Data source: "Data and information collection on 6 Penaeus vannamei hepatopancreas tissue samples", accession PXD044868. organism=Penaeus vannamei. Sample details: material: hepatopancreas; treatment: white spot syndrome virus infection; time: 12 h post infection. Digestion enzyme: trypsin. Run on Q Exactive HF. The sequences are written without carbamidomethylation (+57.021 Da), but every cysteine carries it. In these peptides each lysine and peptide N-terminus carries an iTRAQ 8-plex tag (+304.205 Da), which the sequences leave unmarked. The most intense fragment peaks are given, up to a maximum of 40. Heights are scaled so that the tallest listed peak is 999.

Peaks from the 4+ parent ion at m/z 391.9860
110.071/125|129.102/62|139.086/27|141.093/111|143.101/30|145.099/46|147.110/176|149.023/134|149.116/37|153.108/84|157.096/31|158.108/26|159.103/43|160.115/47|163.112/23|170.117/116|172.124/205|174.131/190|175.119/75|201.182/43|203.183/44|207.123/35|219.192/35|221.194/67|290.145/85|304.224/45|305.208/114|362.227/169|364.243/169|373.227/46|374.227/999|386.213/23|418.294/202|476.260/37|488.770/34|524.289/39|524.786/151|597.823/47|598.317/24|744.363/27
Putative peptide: LVPNKDDR
Estimated confidence: probable
Mods: only the fixed ones; Calculated monoisotopic mass: 1563.9194 Da; Mass error: -2.9 ppm; Bond coverage: 5 of 7; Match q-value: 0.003; Measured neutral mass: 1563.915 Da; Residues the ladder does not order: N4-D6
Fragment matches:
- y1 +R, 175.119
- y2 +D, 290.145
- y5^2 +NKD, 476.260
- y6^2 +P, 524.786
- b1 +L, 418.294